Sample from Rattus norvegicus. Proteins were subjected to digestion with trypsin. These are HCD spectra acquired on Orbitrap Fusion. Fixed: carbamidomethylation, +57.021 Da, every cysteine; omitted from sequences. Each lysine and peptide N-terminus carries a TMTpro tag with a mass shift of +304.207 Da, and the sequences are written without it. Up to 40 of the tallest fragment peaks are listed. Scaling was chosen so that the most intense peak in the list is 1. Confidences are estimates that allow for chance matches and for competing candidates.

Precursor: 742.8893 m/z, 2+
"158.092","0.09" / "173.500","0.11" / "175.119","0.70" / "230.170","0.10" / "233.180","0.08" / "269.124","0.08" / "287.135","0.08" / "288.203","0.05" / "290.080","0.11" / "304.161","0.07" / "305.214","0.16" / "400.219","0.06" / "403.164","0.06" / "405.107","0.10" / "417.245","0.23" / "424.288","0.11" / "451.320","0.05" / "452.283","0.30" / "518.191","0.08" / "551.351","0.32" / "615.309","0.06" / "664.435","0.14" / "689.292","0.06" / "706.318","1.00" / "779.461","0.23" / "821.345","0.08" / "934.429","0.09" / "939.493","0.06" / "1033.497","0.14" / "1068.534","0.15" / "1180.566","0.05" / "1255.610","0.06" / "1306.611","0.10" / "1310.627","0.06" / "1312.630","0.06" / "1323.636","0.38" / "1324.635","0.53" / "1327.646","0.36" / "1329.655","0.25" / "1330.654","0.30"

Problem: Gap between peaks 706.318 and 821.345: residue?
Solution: Subtraction gives 115.027, which matches the residue mass of aspartate (D) (115.027).

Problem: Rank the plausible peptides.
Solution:
1. FVIDCEIER [0.99]

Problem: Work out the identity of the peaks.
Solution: y5 at 706.318, y1 at 175.119, b2 at 551.351, b1 at 452.283, y3 at 417.245, b4 at 779.461, tag ion at 305.214, b6 at 1068.534, y8 at 1033.497, b3 at 664.435, internal-CE at 290.080, a1 at 424.288, internal-DCE at 405.107, y1-NH3 at 158.092, y7 at 934.429, y6 at 821.345, internal-IDCE at 518.191, y2-NH3 at 287.135, y2 at 304.161, y3-NH3 at 400.219, internal-CEI at 403.164, b5 at 939.493, y5-NH3 at 689.292

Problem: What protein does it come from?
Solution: Glutamate receptor 4 (Gria4, P19493), residues 209 to 217.

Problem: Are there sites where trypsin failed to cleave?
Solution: There are none.

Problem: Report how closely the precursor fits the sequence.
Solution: theoretical_mz=742.8906; error=-1.7 ppm.

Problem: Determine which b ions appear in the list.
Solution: b1, b2, b3, b4, b5 and b6.